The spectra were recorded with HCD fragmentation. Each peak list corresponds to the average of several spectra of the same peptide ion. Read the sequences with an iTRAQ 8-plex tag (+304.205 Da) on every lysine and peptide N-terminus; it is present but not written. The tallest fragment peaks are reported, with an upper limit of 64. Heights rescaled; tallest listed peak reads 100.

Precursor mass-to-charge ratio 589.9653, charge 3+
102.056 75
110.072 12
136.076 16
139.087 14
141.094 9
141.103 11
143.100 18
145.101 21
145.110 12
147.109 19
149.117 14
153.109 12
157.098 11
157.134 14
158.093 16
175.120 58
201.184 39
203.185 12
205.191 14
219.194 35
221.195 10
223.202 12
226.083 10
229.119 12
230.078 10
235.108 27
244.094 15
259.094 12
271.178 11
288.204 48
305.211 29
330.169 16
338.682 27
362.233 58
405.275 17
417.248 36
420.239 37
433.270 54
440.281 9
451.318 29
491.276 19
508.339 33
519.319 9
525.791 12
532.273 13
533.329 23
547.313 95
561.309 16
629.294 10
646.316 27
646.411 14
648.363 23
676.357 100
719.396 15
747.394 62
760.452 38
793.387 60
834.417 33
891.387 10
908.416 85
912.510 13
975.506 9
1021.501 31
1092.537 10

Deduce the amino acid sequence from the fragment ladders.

Converting the precursor at m/z 589.9653 (3+) to neutral mass gives 1766.874 Da.

y ladder, starting at 19.018 for water plus a proton, read from the C-terminus:
y1 175.120: +156.102 = R
y2 288.204: +113.084 = L/I
y3 417.248: +129.044 = E
y4 532.273: +115.025 = D
y5 646.316: +114.043 = N
y6 793.387: +147.071 = F
y7 908.416: +115.029 = D
y8 1021.501: +113.085 = L/I
y9 1092.537: +71.036 = A
Step from the final y ion to the whole peptide (MH+): 675.34 = a gap that this step does not resolve

b ions in order from the N-terminus, measured from a proton (1.007):
b1 362.233: +361.226 = G with the terminal +304.21
b2 433.270: +71.037 = A
b3 547.313: +114.043 = N
b4 676.357: +129.044 = E
b5 747.394: +71.037 = A
b7 975.506: +228.112 = a gap, perhaps D + L/I, or E + V, or M + P

Spectrum assigned to GANEAIDFNDELR (calc. 1766.874 Da). Telling L from I takes more than these masses.

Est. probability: 99%
Peak labels:
| m/z | ion |
|---|---|
| 102.056 | Imm-E |
| 158.093 | y1-NH3 |
| 175.120 | y1 |
| 226.083 | internal NE-H2O |
| 229.119 | internal ID |
| 230.078 | internal ND |
| 244.094 | internal NE |
| 271.178 | y2-NH3 |
| 288.204 | y2 |
| 305.211 | cleaved tag |
| 362.233 | b1 |
| 405.275 | a2 |
| 417.248 | y3 |
| 433.270 | b2 |
| 519.319 | a3 |
| 532.273 | y4 |
| 547.313 | b3 |
| 629.294 | y5-NH3 |
| 646.316 | y5 |
| 648.363 | a4 |
| 676.357 | b4 |
| 719.396 | a5 |
| 747.394 | b5 |
| 793.387 | y6 |
| 891.387 | y7-NH3 |
| 908.416 | y7 |
| 975.506 | b7 |
| 1021.501 | y8 |
| 1092.537 | y9 |